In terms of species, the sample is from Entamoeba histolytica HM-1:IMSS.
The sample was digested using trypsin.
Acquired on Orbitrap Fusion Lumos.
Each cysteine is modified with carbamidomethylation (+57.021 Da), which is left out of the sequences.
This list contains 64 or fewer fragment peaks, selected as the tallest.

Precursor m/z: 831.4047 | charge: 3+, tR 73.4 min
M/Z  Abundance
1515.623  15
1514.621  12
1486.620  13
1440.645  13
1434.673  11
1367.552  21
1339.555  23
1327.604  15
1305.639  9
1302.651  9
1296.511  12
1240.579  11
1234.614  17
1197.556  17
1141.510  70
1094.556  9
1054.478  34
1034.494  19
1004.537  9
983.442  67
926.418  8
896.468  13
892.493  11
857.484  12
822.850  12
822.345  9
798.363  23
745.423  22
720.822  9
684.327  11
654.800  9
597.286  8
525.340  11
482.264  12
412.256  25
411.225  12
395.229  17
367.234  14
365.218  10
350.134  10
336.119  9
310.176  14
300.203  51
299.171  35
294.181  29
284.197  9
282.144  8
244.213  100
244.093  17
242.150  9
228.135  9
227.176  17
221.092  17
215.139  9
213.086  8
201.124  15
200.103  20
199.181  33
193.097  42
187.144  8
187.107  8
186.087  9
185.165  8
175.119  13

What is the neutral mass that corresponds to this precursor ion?
Computed: 2491.192 Da. Method: (m/z − 1.00728) × 3.

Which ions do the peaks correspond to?
y2 +YK at 310.176 | y3 +T at 411.225 | y4 +A at 482.264 | y5 +D at 597.286 | y6 +S at 684.327 | y7 +N at 798.363 | y8 +Q at 926.418 | y9 +G at 983.442 | y10 +A at 1054.478 | y11 +S at 1141.510 | y12 +V at 1240.579 | y13 +S at 1327.604 | b2 +QA at 200.103 | b3 +V at 299.171 | b4 +I at 412.256 | b5 +I at 525.340 | b7 +GY at 745.423 | b8 +F at 892.493 | b10 +SD at 1094.556 | b3-NH3 at 282.144 | b4-NH3 at 395.229 | b12-H2O at 1234.614 | int. AVI at 284.197 | int. FSD at 350.134

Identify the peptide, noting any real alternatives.
QAVIIGYFSDASVSAGQNSDATYK 99%